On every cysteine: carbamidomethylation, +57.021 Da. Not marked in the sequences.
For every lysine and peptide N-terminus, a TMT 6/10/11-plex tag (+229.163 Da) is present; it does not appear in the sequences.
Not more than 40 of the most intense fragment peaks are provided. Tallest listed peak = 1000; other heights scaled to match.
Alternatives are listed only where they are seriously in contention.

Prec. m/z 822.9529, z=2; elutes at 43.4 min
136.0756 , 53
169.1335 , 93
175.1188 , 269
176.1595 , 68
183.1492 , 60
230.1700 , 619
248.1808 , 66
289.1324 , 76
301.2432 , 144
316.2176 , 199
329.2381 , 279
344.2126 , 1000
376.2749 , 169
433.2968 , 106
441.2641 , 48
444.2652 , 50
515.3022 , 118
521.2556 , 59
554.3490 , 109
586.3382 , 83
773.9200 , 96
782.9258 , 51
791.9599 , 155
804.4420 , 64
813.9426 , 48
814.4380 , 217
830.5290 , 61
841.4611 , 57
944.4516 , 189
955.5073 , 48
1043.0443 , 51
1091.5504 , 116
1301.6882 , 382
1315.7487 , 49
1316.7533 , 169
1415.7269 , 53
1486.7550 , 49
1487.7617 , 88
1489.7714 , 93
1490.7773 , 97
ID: NPISAENLTGLMR
Match confidence: 0.99
Chemical formula: C67[13C]4H122N19[15N]O22S | Theoretical neutral mass: 1643.8868 Da | Error: +2.7 ppm | Source protein: Adenylosuccinate lyase (DQK91_03255, A0A6P1ZMV8) | Location: 270-282 | Residues the ladder does not order: S4-E6, L8-M12
Peak identities: b1 = 344.2126, intact tag = 230.1700, y12 = 1301.6882, y1 = 175.1188, precursor-NH3++ = 814.4380, a1 = 316.2176, y10 = 1091.5504, b3 = 554.3490, y2-NH3 = 289.1324, y7 = 804.4420, b6 = 841.4611, precursor-H2O++ = 813.9426, b2 = 441.2641, b7 = 955.5073

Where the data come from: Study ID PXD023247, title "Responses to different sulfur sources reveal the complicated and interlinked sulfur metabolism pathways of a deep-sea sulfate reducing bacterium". This one is from Oceanidesulfovibrio marinus. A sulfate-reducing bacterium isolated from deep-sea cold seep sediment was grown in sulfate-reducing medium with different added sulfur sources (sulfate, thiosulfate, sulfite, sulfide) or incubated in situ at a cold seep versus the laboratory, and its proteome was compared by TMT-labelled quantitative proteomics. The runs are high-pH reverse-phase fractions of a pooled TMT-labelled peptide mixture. Experimental condition: run type: fraction series; strain: CS1; material: cells. Cleaved with trypsin. Spectra were acquired by HCD fragmentation; the instrument was Q Exactive Plus.